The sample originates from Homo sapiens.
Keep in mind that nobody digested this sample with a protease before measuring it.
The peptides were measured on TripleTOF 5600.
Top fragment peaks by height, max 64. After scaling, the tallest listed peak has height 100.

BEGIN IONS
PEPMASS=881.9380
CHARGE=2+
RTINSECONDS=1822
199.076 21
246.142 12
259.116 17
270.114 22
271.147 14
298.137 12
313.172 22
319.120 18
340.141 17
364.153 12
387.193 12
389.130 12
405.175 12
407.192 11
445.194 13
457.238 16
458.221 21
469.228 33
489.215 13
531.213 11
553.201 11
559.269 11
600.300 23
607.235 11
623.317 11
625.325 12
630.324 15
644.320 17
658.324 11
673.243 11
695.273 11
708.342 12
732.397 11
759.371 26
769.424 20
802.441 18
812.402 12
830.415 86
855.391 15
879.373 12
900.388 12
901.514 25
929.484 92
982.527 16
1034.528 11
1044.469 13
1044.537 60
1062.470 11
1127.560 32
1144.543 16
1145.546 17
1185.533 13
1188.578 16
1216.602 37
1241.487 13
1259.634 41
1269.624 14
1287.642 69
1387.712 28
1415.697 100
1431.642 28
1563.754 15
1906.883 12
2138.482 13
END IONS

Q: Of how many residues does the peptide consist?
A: 16 residues.

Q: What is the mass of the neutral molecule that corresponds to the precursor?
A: Take the m/z, subtract 1.00728, multiply what remains by 2, and you get 1761.861 Da.

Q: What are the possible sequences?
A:
#1 DLRSWTAVDTAAQISE (99%)

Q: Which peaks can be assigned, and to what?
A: {"1415.70": "b_13", "929.48": "b_8", "830.42": "b_7", "1287.64": "b_12", "1259.63": "a_12", "1216.60": "b_11", "1127.56": "b_10-H2O", "759.37": "b_6", "600.30": "y_6-H2O", "458.22": "y_4-H2O", "1145.55": "b_10", "644.32": "b_12(2+)", "1269.62": "b_12-H2O", "708.34": "b_13(2+)", "812.40": "b_7-H2O", "658.32": "b_5"}